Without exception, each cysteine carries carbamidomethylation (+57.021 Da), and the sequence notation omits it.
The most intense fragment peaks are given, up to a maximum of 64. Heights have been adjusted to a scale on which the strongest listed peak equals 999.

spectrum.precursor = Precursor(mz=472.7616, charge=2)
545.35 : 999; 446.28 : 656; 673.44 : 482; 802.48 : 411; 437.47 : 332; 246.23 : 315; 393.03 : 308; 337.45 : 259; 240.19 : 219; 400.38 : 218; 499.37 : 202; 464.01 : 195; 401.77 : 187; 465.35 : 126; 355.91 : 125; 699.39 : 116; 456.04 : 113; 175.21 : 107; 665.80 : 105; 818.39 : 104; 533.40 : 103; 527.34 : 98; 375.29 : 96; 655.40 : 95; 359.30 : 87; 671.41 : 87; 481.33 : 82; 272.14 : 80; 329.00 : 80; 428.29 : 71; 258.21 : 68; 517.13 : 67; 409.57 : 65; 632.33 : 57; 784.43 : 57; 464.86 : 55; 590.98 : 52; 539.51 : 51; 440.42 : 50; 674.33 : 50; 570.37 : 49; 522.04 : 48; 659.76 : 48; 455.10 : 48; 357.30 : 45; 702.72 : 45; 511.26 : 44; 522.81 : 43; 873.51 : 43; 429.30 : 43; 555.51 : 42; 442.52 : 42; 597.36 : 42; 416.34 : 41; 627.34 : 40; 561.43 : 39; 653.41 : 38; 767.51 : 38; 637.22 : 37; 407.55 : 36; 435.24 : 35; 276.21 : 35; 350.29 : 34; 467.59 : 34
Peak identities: 175.21 = y1 +R | 246.23 = y2 +A | 375.29 = y3 +E | 446.28 = y4 +A | 545.35 = y5 +V | 673.44 = y6 +K | 337.45 = y6(2+) | 802.48 = y7 +E | 401.77 = y7(2+) | 873.51 = y8 +A | 437.47 = y8(2+) | 272.14 = b3 +AAE | 400.38 = b4 +K | 499.37 = b5 +V | 570.37 = b6 +A | 699.39 = b7 +E | 357.30 = y3-18 | 527.34 = y5-18 | 655.40 = y6-18 | 784.43 = y7-18 | 481.33 = b5-18 | 671.41 = a7 | 464.01 = p-18(2+) | 674.33 = y6 iso1
Best candidate: AAEKVAEAR - 99%
Molecular formula: C39H69N13O14
Calculated monoisotopic mass: 943.5087 Da
Precursor mass error: -0.0 ppm
Bonds covered: 8 of 8
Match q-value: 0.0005
Precursor neutral mass: 943.509 Da

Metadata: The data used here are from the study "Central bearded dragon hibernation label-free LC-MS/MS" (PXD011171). Species of origin: Pogona vitticeps. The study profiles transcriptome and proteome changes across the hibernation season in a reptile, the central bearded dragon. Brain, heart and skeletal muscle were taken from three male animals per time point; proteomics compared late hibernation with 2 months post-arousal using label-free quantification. The proteins were cleaved with trypsin. Source instrument: Orbitrap Fusion Lumos. Expect fragment mass errors of up to 0.5 m/z.